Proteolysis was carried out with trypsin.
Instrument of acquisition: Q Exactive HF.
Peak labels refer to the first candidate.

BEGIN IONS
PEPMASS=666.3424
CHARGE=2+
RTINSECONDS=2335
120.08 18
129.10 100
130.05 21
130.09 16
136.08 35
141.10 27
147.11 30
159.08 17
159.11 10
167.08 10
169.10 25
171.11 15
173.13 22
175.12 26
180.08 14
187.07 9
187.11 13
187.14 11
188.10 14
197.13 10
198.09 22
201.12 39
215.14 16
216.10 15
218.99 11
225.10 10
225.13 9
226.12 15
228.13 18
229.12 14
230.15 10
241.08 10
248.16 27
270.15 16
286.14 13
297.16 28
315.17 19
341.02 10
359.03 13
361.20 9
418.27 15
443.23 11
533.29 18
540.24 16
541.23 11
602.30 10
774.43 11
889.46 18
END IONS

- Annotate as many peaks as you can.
  m/z 147.11: y1
m/z 248.16: y2
m/z 418.27: y4
m/z 533.29: y5
m/z 774.43: y8
m/z 889.46: y9
m/z 216.10: b2
m/z 315.17: b3
m/z 129.10: y1-H2O
m/z 130.09: y1-NH3
m/z 230.15: y2-H2O
m/z 198.09: b2-H2O
m/z 297.16: b3-H2O
m/z 540.24: b5-H2O
m/z 541.23: b5-NH3
m/z 188.10: a2
m/z 286.14: int(AVD)

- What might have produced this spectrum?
  QSVQDAAVDAVTK
Reliability: near certain
Close rivals: none close